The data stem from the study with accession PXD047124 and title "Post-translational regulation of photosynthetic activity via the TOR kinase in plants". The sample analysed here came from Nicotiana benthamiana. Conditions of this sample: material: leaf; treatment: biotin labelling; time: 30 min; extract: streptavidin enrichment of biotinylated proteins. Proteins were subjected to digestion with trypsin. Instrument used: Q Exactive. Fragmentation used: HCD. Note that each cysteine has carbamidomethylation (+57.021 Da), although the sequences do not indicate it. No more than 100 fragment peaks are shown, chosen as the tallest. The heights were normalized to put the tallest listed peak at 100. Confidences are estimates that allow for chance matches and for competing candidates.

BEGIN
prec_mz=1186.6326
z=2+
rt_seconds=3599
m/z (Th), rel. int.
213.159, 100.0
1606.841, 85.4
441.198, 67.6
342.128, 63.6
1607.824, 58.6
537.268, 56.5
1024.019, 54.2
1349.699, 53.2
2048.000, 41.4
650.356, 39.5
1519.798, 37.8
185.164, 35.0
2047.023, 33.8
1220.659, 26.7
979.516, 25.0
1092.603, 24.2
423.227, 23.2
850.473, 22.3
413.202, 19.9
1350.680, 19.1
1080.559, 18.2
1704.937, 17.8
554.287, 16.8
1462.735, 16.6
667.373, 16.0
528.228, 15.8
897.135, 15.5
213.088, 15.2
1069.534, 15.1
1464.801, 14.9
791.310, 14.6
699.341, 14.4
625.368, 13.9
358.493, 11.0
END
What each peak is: 185.164 is a2 | 213.088 is int PD | 213.159 is b2 | 423.227 is y3 | 441.198 is int PDEV | 537.268 is y4 | 650.356 is y5 | 667.373 is b6 | 850.473 is y7 | 979.516 is y8 | 1024.019 is y18 2+ | 1080.559 is y19 2+ | 1092.603 is y9 | 1220.659 is y10 | 1349.699 is y11 | 1519.798 is y13 | 1606.841 is y14 | 1704.937 is b16-H2O | 2047.023 is y18
Proposed sequence: VLLPDEVSGLEQLESIINFEK 0.99
Modified residues: none
Elemental formula: C107H174N24O36
Explained intensity: 68%
Cleavages seen: 13 of 20
Cleavage: one end was not made by the enzyme